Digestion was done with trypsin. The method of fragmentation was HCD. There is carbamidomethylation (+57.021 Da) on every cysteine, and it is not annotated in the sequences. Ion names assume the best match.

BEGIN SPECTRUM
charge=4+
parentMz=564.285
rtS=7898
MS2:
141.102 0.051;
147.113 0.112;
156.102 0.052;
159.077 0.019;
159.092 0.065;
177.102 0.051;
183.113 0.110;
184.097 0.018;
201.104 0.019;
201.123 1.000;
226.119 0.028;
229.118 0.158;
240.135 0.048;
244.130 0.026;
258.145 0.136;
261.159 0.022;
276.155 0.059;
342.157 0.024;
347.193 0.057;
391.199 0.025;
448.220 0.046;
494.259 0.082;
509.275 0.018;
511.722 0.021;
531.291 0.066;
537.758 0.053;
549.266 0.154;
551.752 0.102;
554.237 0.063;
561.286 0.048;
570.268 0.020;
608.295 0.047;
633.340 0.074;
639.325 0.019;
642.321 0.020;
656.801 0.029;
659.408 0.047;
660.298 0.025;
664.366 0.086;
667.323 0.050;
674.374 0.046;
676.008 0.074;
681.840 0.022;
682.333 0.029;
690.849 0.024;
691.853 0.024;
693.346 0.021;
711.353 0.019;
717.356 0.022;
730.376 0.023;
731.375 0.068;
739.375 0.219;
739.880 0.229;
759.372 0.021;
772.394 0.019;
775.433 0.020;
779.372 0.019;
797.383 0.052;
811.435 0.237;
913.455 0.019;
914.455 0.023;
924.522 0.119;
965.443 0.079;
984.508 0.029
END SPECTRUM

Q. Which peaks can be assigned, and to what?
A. 147.113 (y1 +K), 276.155 (y2 +E), 347.193 (y3 +A), 494.259 (y4 +F), 664.366 (y6 +VA), 811.435 (y7 +F), 924.522 (y8 +L), 531.291 (y9(2+) +H), 633.340 (y11(2+) +GF), 690.849 (y12(2+) +N(deam)), 739.375 (y13(2+) +P), 642.321 (y17(3+)), 676.008 (y18(3+) +T), 229.118 (b2 +DL), 258.145 (y2-H2O), 681.840 (y12-H2O(2+)), 682.333 (y12-NH3(2+)), 730.376 (y13-H2O(2+)), 759.372 (b7-H2O), 656.801 (b12-H2O(2+)), 201.123 (a2), 159.077 (internal TG), 244.130 (internal KD), 261.159 (internal LF), 342.157 (internal GFH), 391.199 (internal FKD), 448.220 (internal GFKD), 554.237 (internal PN(deam)GFH), 667.323 (internal PN(deam)GFHL), 739.880 (y13(2+) iso1)

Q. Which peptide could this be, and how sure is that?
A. DLTGFKDPN(deam)GFHLFVAFAEK (98%)

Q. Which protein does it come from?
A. Methyl-accepting chemotaxis protein (Bd3092, Q6MIQ9, Bdellovibrio bacteriovorus), residues 119 to 138.

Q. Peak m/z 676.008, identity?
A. The peak at m/z 676.008 comes from y18(3+), that is, the last 18 residues (TGFKDPNGFHLFVAFAEK), charge 3+.